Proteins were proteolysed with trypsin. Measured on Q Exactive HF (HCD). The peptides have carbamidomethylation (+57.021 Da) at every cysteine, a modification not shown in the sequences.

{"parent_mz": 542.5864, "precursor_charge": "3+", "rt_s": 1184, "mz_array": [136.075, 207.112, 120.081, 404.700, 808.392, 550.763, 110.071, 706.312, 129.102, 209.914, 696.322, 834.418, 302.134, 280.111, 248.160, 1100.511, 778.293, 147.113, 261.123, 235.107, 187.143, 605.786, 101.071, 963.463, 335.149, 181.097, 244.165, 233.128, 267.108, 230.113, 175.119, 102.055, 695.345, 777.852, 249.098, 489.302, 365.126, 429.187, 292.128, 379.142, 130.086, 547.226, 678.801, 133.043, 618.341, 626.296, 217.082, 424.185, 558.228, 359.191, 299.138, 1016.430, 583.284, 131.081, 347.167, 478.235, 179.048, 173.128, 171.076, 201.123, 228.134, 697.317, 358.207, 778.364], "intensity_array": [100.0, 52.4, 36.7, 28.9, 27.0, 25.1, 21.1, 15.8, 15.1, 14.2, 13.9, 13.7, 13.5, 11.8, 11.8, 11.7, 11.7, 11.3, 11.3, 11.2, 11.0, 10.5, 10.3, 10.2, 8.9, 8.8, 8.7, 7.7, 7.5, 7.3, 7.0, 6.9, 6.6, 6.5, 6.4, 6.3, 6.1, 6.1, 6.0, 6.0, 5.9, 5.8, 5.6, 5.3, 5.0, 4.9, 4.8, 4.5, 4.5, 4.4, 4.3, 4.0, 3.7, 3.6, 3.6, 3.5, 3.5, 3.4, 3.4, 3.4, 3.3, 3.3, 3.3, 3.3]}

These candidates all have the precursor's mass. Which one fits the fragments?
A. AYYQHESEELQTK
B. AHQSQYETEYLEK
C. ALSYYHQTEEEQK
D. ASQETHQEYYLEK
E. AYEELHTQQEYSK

A, which is AYYQHESEELQTK. Matched b and y ion counts: 11 for A, 2 for B, 2 for C, 3 for D and 6 for E.

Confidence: high, 99%
Marked peaks: {"101.071": "Imm-Q", "102.055": "Imm-E", "110.071": "Imm-H", "129.102": "y1-18", "130.086": "y1-17", "136.075": "Imm-Y", "147.113": "y1", "207.112": "a2", "217.082": "int. ES", "230.113": "int. QT", "235.107": "b2", "248.160": "y2", "249.098": "int. HE-18", "267.108": "int. HE", "292.128": "int. YQ", "358.207": "y3-18", "359.191": "y3-17", "429.187": "int. YQH", "489.302": "y4", "550.763": "y9^2", "558.228": "int. YQHE", "605.786": "y10-18^2", "618.341": "y5", "696.322": "y11^2", "777.852": "y12^2", "834.418": "y7", "963.463": "y8", "1100.511": "y9"}